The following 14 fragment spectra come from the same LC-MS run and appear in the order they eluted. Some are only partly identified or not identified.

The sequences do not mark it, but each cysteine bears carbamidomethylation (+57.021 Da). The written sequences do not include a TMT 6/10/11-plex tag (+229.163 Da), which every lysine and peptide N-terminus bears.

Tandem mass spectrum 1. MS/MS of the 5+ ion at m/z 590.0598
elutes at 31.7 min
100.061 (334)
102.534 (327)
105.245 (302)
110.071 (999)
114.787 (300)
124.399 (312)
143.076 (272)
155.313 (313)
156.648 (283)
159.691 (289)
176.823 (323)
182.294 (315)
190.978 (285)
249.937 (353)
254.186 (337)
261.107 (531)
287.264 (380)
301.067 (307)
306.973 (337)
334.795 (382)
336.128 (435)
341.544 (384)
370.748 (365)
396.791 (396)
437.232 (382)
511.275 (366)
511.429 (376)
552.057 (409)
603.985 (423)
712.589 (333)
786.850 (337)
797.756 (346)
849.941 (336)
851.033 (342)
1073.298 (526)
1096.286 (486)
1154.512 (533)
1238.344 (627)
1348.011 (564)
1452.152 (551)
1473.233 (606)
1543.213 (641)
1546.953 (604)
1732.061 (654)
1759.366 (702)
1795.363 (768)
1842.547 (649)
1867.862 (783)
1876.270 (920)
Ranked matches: unknown

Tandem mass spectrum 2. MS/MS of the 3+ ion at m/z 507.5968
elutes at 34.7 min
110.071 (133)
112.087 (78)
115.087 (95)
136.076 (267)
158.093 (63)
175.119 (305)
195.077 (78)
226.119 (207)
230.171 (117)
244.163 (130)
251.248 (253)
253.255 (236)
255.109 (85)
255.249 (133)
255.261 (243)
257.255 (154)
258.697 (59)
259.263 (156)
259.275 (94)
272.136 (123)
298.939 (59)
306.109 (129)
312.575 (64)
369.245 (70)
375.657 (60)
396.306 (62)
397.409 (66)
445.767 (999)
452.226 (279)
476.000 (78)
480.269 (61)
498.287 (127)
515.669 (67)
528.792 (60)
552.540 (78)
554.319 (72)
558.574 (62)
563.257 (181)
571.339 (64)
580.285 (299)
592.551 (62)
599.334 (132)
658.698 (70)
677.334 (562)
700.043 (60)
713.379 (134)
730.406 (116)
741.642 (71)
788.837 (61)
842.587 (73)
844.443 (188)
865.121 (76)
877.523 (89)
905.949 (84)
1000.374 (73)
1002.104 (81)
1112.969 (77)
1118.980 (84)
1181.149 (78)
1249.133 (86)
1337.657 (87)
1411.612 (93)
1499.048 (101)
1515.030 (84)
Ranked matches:
1. RETNNPQYNR (prob. 0.90)
Modifications: only the fixed ones | Theoretical neutral mass: 1519.7694 Da | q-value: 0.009 | Order not shown by the fragments: R1-N4, Y8-N9
Fragment ions:
y1 175.119
y3 452.226
y4 580.285
y5 677.334
b4 730.406
b5 844.443
y1-NH3 158.093
y2-NH3 272.136
y4-NH3 563.257
b2-NH3 498.287
b3-NH3 599.334
b4-NH3 713.379
imm. R-NH3 112.087
imm. Y 136.076
cleaved tag 230.171

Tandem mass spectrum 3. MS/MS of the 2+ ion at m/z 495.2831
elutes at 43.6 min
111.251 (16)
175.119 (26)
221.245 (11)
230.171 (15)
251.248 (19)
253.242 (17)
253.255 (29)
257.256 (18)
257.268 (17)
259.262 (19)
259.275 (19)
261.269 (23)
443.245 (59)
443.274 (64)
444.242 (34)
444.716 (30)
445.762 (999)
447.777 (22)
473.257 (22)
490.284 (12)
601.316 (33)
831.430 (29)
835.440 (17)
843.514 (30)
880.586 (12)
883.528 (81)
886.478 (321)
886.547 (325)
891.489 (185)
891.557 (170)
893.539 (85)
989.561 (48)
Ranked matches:
1. GGEQITR (prob. 0.50)
2. anything else (prob. 0.50)
Fragment ions:
y1 175.119
b3 473.257
b4 601.316
parent 989.561
cleaved tag 230.171

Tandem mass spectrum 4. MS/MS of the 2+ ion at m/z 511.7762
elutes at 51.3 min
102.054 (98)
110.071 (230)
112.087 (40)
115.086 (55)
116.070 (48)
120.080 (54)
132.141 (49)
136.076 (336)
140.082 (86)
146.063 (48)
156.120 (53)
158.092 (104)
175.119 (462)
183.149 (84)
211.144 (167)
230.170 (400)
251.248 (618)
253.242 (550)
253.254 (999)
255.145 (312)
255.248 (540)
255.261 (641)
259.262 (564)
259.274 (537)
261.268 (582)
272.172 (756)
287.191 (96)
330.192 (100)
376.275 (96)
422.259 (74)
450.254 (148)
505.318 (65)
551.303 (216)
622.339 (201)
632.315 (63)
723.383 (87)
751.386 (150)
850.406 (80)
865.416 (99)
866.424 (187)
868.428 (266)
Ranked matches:
1. GYTAEPR (prob. 0.90)
Modifications: only the fixed ones | Theoretical neutral mass: 1021.5395 Da | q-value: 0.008 | Order not shown by the fragments: none
Fragment ions:
y1 175.119
y2 272.172
b1 287.191
b2 450.254
b3 551.303
b4 622.339
b5 751.386
y1-NH3 158.092
y2-NH3 255.145
a2 422.259
a5 723.383
imm. E 102.054
imm. R-NH3 112.087
imm. Y 136.076
cleaved tag 230.170

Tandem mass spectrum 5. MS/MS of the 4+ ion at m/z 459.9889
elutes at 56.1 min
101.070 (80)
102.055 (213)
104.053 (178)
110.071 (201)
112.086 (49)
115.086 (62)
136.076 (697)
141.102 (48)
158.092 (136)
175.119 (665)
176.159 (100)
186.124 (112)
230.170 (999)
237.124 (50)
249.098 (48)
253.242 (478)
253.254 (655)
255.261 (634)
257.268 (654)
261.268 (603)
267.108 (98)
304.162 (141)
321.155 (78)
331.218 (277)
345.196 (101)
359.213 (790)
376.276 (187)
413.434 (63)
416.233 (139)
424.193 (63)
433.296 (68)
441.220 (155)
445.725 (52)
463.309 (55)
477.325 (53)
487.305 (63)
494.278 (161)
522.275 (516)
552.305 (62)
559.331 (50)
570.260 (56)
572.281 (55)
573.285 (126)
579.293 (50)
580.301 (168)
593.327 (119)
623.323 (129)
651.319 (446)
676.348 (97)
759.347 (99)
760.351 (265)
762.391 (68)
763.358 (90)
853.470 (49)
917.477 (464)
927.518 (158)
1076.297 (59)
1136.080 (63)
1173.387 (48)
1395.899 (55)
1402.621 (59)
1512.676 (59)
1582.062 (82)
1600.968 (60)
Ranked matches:
1. EYEMQKEHER (prob. 0.99)
Modifications: only the fixed ones | Theoretical neutral mass: 1835.9242 Da | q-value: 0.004 | Order not shown by the fragments: M4-Q5
Fragment ions:
y1 175.119
y2 304.162
y3 441.220
y4 570.260
y5 927.518
b1 359.213
b2 522.275
b3 651.319
y1-NH3 158.092
y3-NH3 424.193
a1 331.218
a2 494.278
a3 623.323
imm. Q 101.070
imm. E 102.055
imm. M 104.053
imm. H 110.071
imm. R-NH3 112.086
imm. Y 136.076
cleaved tag 230.170

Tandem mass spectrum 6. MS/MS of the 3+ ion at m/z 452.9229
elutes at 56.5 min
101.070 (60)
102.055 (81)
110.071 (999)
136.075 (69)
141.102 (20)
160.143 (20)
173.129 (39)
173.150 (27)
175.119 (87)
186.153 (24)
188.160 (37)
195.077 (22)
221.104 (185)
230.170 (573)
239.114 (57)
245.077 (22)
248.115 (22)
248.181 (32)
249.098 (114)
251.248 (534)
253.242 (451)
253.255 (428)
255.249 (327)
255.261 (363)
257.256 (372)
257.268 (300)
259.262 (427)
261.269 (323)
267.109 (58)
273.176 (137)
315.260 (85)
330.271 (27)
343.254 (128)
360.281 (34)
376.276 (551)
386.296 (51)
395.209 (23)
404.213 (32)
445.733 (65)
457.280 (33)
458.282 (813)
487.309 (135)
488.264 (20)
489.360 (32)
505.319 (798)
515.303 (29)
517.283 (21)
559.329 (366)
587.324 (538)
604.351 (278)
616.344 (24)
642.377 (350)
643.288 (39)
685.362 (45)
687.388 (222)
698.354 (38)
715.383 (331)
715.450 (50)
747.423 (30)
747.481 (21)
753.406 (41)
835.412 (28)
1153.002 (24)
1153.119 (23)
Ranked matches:
1. LDEQHEK (prob. 0.90)
Modifications: only the fixed ones | Theoretical neutral mass: 1355.7451 Da | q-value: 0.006 | Order not shown by the fragments: none
Fragment ions:
y1 376.276
y2 505.319
y3 642.377
b1 343.254
b2 458.282
b3 587.324
b4 715.383
y2-H2O 487.309
y4-NH3 753.406
b4-NH3 698.354
b5-NH3 835.412
a1 315.260
a3 559.329
a4 687.388
internal HE-CO 239.114
internal DE 245.077
internal HE-H2O 249.098
internal HE 267.109
imm. Q 101.070
imm. E 102.055
imm. H 110.071
cleaved tag 230.170

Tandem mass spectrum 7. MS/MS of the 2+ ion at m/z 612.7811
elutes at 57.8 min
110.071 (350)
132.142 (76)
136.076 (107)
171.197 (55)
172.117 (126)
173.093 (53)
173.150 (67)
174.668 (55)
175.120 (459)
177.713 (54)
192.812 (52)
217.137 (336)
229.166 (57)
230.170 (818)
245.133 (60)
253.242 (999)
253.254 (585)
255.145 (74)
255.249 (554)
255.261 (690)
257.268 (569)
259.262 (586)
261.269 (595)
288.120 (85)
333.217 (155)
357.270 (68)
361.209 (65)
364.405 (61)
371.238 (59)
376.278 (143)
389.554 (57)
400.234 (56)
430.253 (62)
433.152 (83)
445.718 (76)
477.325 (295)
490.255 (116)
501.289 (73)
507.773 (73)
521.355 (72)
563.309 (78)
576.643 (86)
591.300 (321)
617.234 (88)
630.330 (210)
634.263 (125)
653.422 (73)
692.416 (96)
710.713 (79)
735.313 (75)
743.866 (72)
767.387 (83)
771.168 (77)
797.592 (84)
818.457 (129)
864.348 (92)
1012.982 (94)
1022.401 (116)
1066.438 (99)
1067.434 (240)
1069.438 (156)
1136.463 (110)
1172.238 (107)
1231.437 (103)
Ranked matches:
1. METPSCDR (prob. 0.55)
2. anything else (prob. 0.45)
Fragment ions:
y1 175.120
y5 634.263
y6 735.313
y7 864.348
b1 361.209
b2 490.255
b3 591.300
y3-NH3 433.152
y5-NH3 617.234
a1 333.217
a3 563.309
cleaved tag 230.170

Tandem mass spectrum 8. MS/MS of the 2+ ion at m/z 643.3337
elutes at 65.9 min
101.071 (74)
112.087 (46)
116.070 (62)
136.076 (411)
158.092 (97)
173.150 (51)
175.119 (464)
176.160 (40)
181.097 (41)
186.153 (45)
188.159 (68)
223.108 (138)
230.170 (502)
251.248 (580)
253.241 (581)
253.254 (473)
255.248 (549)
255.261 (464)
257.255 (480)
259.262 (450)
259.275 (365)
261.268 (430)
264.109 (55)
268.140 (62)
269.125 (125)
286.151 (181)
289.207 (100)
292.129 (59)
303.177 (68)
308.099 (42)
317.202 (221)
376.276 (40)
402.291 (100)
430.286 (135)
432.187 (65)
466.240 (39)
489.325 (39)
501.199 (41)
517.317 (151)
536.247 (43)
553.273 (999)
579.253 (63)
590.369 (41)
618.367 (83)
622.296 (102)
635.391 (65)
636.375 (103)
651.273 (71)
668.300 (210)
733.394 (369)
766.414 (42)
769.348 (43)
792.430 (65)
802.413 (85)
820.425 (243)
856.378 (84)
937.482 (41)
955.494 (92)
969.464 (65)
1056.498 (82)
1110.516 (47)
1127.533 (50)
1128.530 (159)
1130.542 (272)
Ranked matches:
1. SISESYSQR (prob. 0.30)
2. ISSESYSQR (prob. 0.20)
3. anything else (prob. 0.50)
The order of two neighbouring residues is in doubt.
Fragment ions (top candidate):
y1 175.119
y2 303.177
y4 553.273
y6 769.348
y7 856.378
y8 969.464
b1 317.202
b2 430.286
b3 517.317
b5 733.394
y1-NH3 158.092
y2-NH3 286.151
y4-NH3 536.247
y5-H2O 622.296
a1 289.207
a2 402.291
a3 489.325
imm. Q 101.071
imm. R-NH3 112.087
imm. Y 136.076
cleaved tag 230.170

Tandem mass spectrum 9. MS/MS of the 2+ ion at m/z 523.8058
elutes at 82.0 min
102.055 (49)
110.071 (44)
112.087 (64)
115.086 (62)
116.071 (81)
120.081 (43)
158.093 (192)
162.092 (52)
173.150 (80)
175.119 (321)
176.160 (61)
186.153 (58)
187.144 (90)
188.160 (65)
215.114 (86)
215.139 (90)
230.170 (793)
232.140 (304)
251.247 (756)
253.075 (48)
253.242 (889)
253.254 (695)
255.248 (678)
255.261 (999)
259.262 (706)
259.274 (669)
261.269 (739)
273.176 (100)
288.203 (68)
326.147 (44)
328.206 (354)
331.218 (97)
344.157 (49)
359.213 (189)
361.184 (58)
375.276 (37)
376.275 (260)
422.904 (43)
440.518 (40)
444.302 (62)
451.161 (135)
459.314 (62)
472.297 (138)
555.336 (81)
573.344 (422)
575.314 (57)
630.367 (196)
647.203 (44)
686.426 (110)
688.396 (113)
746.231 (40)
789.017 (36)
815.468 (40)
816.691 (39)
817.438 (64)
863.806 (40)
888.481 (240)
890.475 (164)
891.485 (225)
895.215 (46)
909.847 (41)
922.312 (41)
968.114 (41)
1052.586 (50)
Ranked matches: no confident match

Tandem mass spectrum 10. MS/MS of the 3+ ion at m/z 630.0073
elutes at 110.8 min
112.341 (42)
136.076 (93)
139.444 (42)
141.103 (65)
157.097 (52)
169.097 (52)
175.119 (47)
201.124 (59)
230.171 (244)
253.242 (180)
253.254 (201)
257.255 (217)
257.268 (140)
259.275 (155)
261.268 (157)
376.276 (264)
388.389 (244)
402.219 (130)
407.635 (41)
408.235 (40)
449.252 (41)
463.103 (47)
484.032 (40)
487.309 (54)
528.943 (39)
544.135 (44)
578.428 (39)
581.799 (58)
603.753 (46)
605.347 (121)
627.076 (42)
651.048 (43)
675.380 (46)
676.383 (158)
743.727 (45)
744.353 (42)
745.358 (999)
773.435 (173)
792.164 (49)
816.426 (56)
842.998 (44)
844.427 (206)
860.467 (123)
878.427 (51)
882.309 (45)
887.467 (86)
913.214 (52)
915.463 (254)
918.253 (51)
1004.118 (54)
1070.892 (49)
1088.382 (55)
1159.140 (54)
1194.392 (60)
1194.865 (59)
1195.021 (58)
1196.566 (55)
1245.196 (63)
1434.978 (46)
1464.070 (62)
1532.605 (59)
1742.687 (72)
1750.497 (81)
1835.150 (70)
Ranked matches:
1. GDIDDVAISPANDK (prob. 0.99)
Modifications: only the fixed ones | Theoretical neutral mass: 1886.9991 Da | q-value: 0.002 | Order not shown by the fragments: G1-D2, I3-D5, N12-D13
Fragment ions:
y1 376.276
y3 605.347
y4 676.383
y5 773.435
y6 860.467
b2 402.219
b5 745.358
b6 844.427
b7 915.463
a3 487.309
a6 816.426
a7 887.467
cleaved tag 230.171

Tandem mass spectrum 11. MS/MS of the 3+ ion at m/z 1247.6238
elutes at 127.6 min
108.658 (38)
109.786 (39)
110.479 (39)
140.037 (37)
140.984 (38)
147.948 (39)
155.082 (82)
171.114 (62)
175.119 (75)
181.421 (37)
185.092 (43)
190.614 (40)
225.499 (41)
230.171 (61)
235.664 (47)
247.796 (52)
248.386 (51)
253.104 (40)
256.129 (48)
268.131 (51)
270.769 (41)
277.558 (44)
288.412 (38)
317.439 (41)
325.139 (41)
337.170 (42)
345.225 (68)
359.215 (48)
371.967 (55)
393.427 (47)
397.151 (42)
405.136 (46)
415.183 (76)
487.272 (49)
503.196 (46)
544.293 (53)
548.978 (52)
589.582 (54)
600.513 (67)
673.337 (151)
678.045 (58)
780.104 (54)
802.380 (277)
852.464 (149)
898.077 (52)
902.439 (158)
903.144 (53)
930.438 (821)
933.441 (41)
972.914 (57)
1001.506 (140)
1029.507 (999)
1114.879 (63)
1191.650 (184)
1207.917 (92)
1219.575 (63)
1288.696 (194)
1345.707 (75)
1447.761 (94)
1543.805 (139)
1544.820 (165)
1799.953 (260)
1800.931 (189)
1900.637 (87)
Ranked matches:
1. EQGEEQVPSTEELQEPGTPTGPPLEHIQEIGR (prob. 0.90)
Modifications: only the fixed ones | Theoretical neutral mass: 3739.8380 Da | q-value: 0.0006 | Order not shown by the fragments: P8-G21, P23-E25, H26-E29, I30-G31
Fragment ions:
y1 175.119
y3 345.225
y7 852.464
y10 1191.650
y11 1288.696
b1 359.215
b2 487.272
b3 544.293
b4 673.337
b5 802.380
b6 930.438
b7 1029.507
a6 902.439
a7 1001.506
internal PG 155.082
internal IG 171.114
internal PS 185.092
internal PGT 256.129
internal PSTE 415.183
cleaved tag 230.171

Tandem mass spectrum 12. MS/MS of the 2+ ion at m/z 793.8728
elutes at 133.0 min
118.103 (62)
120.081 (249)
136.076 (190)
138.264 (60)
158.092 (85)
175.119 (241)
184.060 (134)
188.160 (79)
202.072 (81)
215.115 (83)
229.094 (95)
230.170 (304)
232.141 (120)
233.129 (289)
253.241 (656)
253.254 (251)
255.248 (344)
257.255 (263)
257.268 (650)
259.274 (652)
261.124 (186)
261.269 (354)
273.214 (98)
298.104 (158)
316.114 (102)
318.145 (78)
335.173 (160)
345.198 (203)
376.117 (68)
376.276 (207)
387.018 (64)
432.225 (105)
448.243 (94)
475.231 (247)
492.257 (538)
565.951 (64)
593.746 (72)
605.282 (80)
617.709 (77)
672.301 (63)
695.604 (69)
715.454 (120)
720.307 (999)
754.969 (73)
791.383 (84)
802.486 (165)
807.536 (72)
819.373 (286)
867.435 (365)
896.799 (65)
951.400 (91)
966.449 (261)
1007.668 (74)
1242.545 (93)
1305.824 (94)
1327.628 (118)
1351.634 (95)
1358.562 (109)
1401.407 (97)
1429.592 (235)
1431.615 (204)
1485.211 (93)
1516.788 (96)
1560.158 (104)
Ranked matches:
1. DMEDVFEPYGR (prob. 0.98)
Modifications: only the fixed ones | Theoretical neutral mass: 1585.7285 Da | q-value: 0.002 | Order not shown by the fragments: M2-E3, P8-Y9
Fragment ions:
y1 175.119
y2 232.141
y4 492.257
y7 867.435
y10 1242.545
b1 345.198
b3 605.282
b4 720.307
b5 819.373
b6 966.449
y1-NH3 158.092
y2-NH3 215.115
y4-NH3 475.231
a2 448.243
a5 791.383
internal PYG 318.145
internal MED 376.117
imm. F 120.081
imm. Y 136.076
cleaved tag 230.170

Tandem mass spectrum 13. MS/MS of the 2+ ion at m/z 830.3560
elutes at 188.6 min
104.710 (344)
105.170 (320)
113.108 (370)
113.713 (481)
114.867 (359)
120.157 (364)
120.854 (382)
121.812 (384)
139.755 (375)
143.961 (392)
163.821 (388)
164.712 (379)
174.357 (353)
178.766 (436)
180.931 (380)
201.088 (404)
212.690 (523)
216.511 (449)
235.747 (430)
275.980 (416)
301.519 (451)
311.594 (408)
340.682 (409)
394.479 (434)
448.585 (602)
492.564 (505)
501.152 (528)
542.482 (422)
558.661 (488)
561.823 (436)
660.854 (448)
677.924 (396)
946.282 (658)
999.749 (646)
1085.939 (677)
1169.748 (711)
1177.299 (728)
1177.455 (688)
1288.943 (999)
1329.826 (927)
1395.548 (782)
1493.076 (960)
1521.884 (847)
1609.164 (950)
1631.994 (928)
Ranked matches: no reliable match

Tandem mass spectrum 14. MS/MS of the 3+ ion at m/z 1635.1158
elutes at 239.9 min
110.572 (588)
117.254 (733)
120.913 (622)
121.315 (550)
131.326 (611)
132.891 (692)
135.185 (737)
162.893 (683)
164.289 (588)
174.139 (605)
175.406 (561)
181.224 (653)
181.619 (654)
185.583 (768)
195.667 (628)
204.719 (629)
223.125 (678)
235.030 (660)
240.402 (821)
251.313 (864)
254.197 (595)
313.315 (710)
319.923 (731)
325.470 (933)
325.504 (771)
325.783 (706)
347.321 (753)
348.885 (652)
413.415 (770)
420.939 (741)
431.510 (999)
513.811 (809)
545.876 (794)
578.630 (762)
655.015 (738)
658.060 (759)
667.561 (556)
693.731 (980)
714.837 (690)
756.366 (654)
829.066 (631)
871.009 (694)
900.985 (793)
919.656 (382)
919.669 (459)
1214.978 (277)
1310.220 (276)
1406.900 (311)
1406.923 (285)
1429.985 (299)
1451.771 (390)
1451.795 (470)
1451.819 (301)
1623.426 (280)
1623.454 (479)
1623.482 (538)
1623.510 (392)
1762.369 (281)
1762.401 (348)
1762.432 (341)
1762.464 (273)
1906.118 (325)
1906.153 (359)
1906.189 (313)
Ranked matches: unidentified

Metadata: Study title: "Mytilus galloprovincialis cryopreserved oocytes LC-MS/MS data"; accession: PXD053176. The biological source of the sample is Mytilus galloprovincialis. The sample: material: oocytes; multiplexed conditions: seawater control, DMSO 1.5 M, ethylene glycol 1.5 M, each cryoprotectant with flash freezing or monitored slow freezing; fraction: 2. Proteolysis: trypsin. Tandem mass spectra were obtained on LTQ Orbitrap Elite.